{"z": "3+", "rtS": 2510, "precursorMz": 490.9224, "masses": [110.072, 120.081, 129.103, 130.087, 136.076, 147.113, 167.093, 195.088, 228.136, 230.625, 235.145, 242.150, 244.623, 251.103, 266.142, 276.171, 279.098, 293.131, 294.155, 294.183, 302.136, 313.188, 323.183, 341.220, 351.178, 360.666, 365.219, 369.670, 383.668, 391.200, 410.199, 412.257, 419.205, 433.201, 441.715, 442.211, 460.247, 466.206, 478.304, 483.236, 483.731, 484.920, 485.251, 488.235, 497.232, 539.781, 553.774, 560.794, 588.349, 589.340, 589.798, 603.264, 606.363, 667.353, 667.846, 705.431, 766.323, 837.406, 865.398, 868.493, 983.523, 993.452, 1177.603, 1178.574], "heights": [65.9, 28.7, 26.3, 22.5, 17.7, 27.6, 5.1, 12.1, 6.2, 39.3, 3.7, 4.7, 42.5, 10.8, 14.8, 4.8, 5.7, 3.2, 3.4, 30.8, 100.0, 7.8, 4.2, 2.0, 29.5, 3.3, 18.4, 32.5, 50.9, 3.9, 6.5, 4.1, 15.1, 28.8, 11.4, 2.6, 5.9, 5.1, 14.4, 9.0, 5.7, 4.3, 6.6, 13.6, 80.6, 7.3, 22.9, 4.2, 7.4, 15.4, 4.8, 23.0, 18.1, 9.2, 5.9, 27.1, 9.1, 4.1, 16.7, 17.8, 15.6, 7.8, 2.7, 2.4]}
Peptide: HGVGHDYVQLAFK 0.99
Modifications: none
Molecular formula: C68H99N19O18
Error: +2.6 ppm
Intensity explained: 83%
Bond coverage: 12 of 12
Protein's organism: Homo sapiens
Peak assignments: {"y1": 147.113, "y2": 294.183, "y3": 365.219, "y4": 478.304, "y5": 606.363, "y6": 705.431, "y7": 868.493, "y8": 983.523, "y9(2+)": 560.794, "y10": 1177.603, "y12(2+)": 667.353, "b2": 195.088, "b3": 294.155, "b4": 351.178, "b5": 488.235, "b5(2+)": 244.623, "b6": 603.264, "b6(2+)": 302.136, "b7": 766.323, "b7(2+)": 383.668, "b8": 865.398, "b8(2+)": 433.201, "b9": 993.452, "b9(2+)": 497.232, "b10(2+)": 553.774, "y1-H2O": 129.103, "y1-NH3": 130.087, "y2-H2O": 276.171, "y5-NH3": 589.340, "b6-H2O(2+)": 293.131, "a2": 167.093, "a4": 323.183, "a8": 837.406, "precursor-H2O(3+)": 484.920, "precursor-NH3(3+)": 485.251, "int. VQ": 228.136, "int. QL": 242.150, "int. DY-CO": 251.103, "int. DY": 279.098, "int. QLA": 313.188, "int. VQL": 341.220, "int. YVQ": 391.200, "int. VQLA": 412.257, "immonium H": 110.072, "immonium F": 120.081, "immonium Y": 136.076}

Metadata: Species of origin: Homo sapiens. Which fragmentation method? HCD.